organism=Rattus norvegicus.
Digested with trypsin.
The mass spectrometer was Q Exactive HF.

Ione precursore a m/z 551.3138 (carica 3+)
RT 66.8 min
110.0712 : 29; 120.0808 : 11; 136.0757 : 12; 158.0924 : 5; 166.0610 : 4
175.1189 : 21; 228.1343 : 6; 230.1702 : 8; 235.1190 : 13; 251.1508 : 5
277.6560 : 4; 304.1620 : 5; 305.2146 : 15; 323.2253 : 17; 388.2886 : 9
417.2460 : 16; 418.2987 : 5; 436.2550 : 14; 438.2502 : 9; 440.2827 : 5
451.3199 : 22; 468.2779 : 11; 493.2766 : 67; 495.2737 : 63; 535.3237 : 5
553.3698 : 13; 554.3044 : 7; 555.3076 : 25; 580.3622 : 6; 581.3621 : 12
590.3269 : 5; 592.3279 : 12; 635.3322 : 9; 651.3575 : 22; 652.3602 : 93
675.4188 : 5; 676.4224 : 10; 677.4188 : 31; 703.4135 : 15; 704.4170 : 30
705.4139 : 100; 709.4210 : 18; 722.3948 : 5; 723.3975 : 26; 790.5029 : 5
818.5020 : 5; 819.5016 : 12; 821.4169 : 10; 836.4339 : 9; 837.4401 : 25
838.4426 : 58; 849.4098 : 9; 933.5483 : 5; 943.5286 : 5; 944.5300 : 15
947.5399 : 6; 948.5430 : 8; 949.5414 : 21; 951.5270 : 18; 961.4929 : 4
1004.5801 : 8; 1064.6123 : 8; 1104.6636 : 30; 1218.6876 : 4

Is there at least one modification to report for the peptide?
Yes, the peptide bears a TMTpro tag on the N-terminus.

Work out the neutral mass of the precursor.
1650.920 Da, from (m/z − 1.00728) × 3.

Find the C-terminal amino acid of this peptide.
Residue: arginine (R).

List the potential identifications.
{"(tmtpro)-MGPLINAPHLER": 0.99}

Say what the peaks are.
493.28 (b2), 110.07 (H immonium), 651.36 (y5), 175.12 (y1), 417.25 (y3), 305.21 (tag ion), 703.41 (b4), 436.26 (b1), 836.43 (y7), 554.30 (y4), 675.42 (a4), 158.09 (y1-17), 304.16 (y2), 722.39 (y6), 590.33 (b3), 277.66 (y4^2+)

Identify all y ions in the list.
y1, y2, y3, y4, y5, y6 and y7.